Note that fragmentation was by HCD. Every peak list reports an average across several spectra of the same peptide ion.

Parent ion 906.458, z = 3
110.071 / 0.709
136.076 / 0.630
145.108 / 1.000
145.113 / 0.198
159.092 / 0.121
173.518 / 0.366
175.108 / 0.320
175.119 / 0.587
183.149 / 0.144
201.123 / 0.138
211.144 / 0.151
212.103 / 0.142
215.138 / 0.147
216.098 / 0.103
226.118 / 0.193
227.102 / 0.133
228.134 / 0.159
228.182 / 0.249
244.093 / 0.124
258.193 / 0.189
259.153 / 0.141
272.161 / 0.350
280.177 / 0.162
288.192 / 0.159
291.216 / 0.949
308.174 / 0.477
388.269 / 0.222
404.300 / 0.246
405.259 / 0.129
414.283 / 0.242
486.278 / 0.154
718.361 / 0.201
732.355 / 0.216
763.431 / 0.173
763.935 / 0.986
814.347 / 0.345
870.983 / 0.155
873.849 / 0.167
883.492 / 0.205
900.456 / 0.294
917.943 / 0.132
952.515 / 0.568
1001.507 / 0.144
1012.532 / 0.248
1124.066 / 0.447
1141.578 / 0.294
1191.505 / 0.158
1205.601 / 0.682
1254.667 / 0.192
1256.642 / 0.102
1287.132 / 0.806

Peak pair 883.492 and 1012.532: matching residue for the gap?
For a gap of 129.040, the match is glutamate (E), with residue mass 129.043.

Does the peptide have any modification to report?
Yes, the peptide is modified: an iTRAQ 4-plex tag on the N-terminus, an iTRAQ 4-plex tag on K10, carbamidomethylation on C15 and an iTRAQ 4-plex tag on K17.

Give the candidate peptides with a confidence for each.
(+144.10)-YYGGNDYVDK(+144.10)IEELC(+57.02)YK(+144.10)R
Probability: 99%

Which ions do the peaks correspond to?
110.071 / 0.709 unknown
136.076 / 0.630 immonium Y
145.108 / 1.000 cleaved tag
145.113 / 0.198 unknown
159.092 / 0.121 unknown
173.518 / 0.366 unknown
175.108 / 0.320 unknown
175.119 / 0.587 y1
183.149 / 0.144 unknown
201.123 / 0.138 unknown
211.144 / 0.151 unknown
212.103 / 0.142 unknown
215.138 / 0.147 unknown
216.098 / 0.103 unknown
226.118 / 0.193 unknown
227.102 / 0.133 unknown
228.134 / 0.159 unknown
228.182 / 0.249 unknown
244.093 / 0.124 unknown
258.193 / 0.189 unknown
259.153 / 0.141 unknown
272.161 / 0.350 unknown
280.177 / 0.162 a1
288.192 / 0.159 unknown
291.216 / 0.949 unknown
308.174 / 0.477 b1
388.269 / 0.222 unknown
404.300 / 0.246 unknown
405.259 / 0.129 unknown
414.283 / 0.242 unknown
486.278 / 0.154 unknown
718.361 / 0.201 unknown
732.355 / 0.216 b10++
763.431 / 0.173 unknown
763.935 / 0.986 y9++
814.347 / 0.345 b6
870.983 / 0.155 y11++
873.849 / 0.167 unknown
883.492 / 0.205 y5
900.456 / 0.294 prec-H2O+++
917.943 / 0.132 b13++
952.515 / 0.568 y12++
1001.507 / 0.144 y13-NH3++
1012.532 / 0.248 y6
1124.066 / 0.447 y16++
1141.578 / 0.294 y7
1191.505 / 0.158 b9
1205.601 / 0.682 y17++
1254.667 / 0.192 y8
1256.642 / 0.102 unknown
1287.132 / 0.806 unknown

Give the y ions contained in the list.
y1, y5, y6, y7, y8, y9, y11, y12, y16 and y17.

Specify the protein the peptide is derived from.
Serine hydroxymethyltransferase (SHMT, Q8I566), residues 63 to 80.